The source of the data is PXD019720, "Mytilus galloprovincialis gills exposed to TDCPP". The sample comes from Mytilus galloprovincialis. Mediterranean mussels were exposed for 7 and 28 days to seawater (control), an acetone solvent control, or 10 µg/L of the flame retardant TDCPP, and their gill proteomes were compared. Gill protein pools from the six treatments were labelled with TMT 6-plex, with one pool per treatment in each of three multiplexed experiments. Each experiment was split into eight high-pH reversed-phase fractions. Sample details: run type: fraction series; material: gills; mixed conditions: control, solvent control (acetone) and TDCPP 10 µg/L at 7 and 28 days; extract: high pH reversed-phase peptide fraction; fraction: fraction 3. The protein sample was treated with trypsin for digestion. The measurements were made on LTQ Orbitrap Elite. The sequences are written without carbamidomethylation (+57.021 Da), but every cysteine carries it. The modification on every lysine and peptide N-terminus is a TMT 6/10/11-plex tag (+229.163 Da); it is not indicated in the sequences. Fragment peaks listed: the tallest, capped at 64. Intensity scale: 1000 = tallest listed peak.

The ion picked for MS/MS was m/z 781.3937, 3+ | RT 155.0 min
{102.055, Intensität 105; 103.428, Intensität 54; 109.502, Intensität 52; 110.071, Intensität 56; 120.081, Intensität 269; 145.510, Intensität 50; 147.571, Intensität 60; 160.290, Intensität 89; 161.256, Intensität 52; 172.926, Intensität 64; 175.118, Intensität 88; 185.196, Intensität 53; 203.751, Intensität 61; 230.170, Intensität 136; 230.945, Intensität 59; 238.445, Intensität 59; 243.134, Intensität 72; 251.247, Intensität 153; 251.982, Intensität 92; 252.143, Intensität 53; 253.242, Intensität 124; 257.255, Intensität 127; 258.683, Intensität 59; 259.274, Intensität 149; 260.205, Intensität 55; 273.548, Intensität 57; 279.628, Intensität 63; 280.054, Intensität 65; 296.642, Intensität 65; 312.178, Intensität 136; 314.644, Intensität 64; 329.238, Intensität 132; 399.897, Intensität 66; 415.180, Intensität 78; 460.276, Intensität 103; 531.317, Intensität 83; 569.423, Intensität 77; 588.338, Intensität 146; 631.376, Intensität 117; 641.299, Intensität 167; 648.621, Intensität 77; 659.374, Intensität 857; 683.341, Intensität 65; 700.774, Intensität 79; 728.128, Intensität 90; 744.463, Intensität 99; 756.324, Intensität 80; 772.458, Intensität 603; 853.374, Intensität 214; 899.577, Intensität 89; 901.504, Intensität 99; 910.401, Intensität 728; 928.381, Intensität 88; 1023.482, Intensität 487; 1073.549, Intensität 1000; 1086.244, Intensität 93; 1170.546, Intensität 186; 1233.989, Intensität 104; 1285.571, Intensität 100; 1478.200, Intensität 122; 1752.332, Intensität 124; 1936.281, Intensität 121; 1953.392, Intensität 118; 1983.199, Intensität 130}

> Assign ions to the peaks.
175.118: y1
312.178: y2
641.299: y5
756.324: y6
853.374: y7
910.401: y8
1023.482: y9
1170.546: y10
329.238: b1
460.276: b2
531.317: b3
588.338: b4
659.374: b5
772.458: b6
901.504: b7
1073.549: b9
631.376: a5
744.463: a6
243.134: int. LE
415.180: int. LEGD
102.055: immonium E
110.071: immonium H
120.081: immonium F
230.170: cleaved tag

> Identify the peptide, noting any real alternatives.
VMAGALEGDVFLGPDAEEHR - 0.99

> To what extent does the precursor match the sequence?
Compared with the calculated m/z (781.3931), the error amounts to +0.7 ppm.

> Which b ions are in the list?
b1, b2, b3, b4, b5, b6, b7 and b9.

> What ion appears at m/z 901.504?
The peak at m/z 901.504 belongs to b7, i.e. the first 7 residues (VMAGALE), charge 1+.

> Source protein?
Centractin (MGAL_10B091562, A0A8B6FXI7), residues 47 to 66.